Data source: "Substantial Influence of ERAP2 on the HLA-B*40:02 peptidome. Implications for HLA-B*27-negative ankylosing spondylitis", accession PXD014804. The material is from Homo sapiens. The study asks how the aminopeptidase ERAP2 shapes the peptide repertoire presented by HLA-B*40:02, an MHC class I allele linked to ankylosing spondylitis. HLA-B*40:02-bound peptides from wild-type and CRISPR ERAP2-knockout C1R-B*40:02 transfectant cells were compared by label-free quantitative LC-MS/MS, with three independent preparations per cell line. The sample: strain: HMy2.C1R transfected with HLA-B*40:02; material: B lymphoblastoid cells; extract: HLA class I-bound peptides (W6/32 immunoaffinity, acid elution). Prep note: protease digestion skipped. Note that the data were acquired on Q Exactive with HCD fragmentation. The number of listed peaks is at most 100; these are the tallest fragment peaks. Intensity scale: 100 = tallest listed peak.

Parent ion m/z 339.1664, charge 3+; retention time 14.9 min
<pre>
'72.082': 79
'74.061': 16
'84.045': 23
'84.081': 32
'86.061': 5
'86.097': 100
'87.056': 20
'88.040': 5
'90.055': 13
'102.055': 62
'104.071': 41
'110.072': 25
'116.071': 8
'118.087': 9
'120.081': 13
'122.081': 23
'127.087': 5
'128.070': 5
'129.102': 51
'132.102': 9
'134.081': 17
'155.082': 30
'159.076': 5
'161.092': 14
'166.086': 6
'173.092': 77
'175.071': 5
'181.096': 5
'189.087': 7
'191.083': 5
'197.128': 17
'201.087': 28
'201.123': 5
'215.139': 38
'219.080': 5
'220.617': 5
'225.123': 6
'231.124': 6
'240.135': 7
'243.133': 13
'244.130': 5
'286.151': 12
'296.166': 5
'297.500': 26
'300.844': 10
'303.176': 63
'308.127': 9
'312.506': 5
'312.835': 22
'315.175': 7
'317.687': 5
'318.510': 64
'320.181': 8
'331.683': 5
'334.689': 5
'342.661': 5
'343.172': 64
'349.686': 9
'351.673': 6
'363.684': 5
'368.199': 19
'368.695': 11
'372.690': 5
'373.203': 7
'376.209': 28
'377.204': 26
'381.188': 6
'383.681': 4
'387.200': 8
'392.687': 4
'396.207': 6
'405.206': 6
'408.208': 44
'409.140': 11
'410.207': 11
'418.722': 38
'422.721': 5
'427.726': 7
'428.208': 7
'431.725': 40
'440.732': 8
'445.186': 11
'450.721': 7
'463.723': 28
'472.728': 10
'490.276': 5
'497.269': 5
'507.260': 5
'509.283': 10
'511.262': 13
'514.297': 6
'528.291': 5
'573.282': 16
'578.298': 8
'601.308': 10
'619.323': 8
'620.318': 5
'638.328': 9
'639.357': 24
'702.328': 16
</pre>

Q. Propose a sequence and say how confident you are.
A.
1) AELEKHM(+15.99)AA [99%]

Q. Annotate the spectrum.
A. 84.045: imm(E-H2O), 84.081: imm(K-NH3), 86.097: imm(L/I), 90.055: y1, 102.055: imm(E), 110.072: imm(H), 161.092: y2, 173.092: a2, 201.087: b2, 244.130: y3-CH4SO, 296.166: b3-H2O, 308.127: y3, 342.661: y6-H2O^2+, 351.673: y6^2+, 376.209: y7-CH4SO^2+, 381.188: y4-CH4SO, 408.208: y7^2+, 428.208: b7^2+, 440.732: y8-CH4SO^2+, 445.186: y4, 463.723: b8^2+, 472.728: y8^2+, 509.283: y5-CH4SO, 573.282: y5, 638.328: y6-CH4SO, 702.328: y6

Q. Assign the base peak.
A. Identity of m/z 86.097: imm(L/I) - the immonium ion of leucine or isoleucine.

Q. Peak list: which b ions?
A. b2, b7 and b8.